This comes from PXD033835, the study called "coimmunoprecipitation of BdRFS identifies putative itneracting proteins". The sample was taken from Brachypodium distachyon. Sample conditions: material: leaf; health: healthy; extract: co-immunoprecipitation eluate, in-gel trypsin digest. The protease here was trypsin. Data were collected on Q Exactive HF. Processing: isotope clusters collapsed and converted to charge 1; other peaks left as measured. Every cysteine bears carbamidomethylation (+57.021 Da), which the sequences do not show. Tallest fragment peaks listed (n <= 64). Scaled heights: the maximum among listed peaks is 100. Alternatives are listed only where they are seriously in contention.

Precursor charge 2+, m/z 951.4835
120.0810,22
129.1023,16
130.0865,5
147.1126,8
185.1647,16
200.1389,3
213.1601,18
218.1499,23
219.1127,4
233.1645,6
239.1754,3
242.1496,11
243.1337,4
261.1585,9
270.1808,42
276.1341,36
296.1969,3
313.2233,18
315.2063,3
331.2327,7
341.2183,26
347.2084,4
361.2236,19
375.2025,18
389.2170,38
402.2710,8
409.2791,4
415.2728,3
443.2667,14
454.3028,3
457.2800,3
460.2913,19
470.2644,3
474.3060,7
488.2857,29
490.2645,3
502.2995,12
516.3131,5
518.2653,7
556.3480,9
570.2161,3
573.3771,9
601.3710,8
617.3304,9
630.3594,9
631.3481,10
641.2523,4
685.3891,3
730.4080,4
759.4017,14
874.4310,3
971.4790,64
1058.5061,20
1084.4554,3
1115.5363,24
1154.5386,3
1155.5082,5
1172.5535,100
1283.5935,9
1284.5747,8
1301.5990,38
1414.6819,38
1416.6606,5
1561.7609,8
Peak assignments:
| m/z | ion |
|---|---|
| 147.11 | y1 |
| 218.15 | y2 |
| 331.23 | y3 |
| 402.27 | y4 |
| 516.31 | y5 |
| 630.36 | y6 |
| 759.40 | y7 |
| 874.43 | y8 |
| 971.48 | y9 |
| 1058.51 | y10 |
| 1115.54 | y11 |
| 1172.55 | y12 |
| 1301.60 | y13 |
| 1414.68 | y14 |
| 1561.76 | y15 |
| 213.16 | b2 |
| 270.18 | b3 |
| 341.22 | b4 |
| 488.29 | b5 |
| 601.37 | b6 |
| 730.41 | b7 |
| 129.10 | y1-H2O |
| 130.09 | y1-NH3 |
| 200.14 | y2-H2O |
| 313.22 | y3-H2O |
| 1154.54 | y12-H2O |
| 1283.59 | y13-H2O |
| 1284.57 | y13-NH3 |
| 185.16 | a2 |
| 460.29 | a5 |
| 573.38 | a6 |
| 219.11 | int(AF) |
| 233.16 | int(FL-CO) |
| 242.15 | int(LGA) |
| 243.13 | int(LE) |
| 261.16 | int(FL) |
| 276.13 | int(GAF) |
| 389.22 | int(LGAF) |
| 570.22 | int(PDENN) |
| 641.25 | int(PDENNA) |
| 120.08 | immonium F |
Rank 1: VLGAFLEGGSPDENNAIAK, 99%
Modifications: none | Calculated monoisotopic mass: 1900.9531 Da | Intensity explained: 83% | Cleavages seen: 17 of 18 | From protein: monodehydroascorbate reductase (NADH) (LOC100825974, I1IT00) | Residues: 392-410 | Precursor neutral mass: 1900.952 Da | Residues the ladder does not order: V1-L2